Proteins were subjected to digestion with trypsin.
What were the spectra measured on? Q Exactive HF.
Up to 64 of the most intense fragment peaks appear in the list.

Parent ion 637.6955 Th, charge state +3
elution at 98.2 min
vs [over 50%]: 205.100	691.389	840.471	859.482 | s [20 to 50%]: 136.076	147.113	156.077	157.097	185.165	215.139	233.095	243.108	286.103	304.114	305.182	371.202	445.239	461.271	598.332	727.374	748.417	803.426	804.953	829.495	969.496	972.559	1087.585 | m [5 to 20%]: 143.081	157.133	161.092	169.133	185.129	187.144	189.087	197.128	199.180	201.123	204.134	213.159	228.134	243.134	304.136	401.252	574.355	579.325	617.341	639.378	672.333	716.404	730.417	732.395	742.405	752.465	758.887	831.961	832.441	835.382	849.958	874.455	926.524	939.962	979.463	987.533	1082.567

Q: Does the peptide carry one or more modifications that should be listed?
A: The answer is no.

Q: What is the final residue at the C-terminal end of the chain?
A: Histidine [H].

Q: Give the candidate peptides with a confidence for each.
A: VLNNKFLIELENLKSH
Confidence: 0.99

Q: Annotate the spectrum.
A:
y1 +H	156.077
y2 +S	243.108
y3 +K	371.202
y5 +NL	598.332
y6 +E	727.374
y7 +L	840.471
y8 +E	969.496
y9 +I	1082.567
y14(2+)	849.958
b2 +VL	213.159
b6	716.404
b7 +L	829.495
a2	185.165
Probable second peptide in the scan: TSDLGDLIGVTGK (2+, m/z 638.34): y1 147.113, b2 189.087, y2 204.134, b3 304.114, y3 305.182, y5 461.271, y6 574.355, y9 859.482